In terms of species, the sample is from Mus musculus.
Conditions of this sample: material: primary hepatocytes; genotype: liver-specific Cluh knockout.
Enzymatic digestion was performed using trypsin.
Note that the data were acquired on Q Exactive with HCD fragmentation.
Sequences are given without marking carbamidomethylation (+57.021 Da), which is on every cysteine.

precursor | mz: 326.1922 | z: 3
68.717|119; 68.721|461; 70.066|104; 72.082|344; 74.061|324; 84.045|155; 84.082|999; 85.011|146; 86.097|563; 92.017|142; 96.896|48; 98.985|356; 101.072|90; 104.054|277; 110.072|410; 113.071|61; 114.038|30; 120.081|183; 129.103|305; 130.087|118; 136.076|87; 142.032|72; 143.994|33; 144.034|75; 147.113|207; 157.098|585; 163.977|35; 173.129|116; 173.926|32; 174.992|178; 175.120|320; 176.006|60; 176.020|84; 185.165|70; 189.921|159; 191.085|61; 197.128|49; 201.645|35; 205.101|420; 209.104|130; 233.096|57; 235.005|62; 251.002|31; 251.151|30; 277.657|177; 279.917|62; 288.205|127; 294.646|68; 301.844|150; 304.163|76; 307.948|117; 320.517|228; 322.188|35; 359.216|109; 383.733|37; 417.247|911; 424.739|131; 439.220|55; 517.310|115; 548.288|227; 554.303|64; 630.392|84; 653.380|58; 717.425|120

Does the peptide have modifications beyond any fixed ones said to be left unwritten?
The answer is no.

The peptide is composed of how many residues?
Length: 8 residues.

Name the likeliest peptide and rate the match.
KMSLDRVK
ID confidence: 99%

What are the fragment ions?
72.082 -> Imm-V, 74.061 -> y(1)^2+, 84.082 -> Imm-K-17, 86.097 -> Imm-L/I, 104.054 -> Imm-M, 129.103 -> y(1)-18, 130.087 -> y(1)-17, 147.113 -> y(1), 201.645 -> y(3)^2+, 320.517 -> precursor-17^3+, 359.216 -> y(6)^2+, 424.739 -> y(7)^2+, 517.310 -> y(4), 630.392 -> y(5), 717.425 -> y(6)

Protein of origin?
Mannose-binding protein C (Mbl2, P41317), residues 141 to 148.

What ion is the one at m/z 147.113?
The identity of the m/z 147.113 peak is y(1): the last residue (K), charge 1+.

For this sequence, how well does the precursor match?
The error is +1.3 ppm, given a calculated m/z of 326.1918.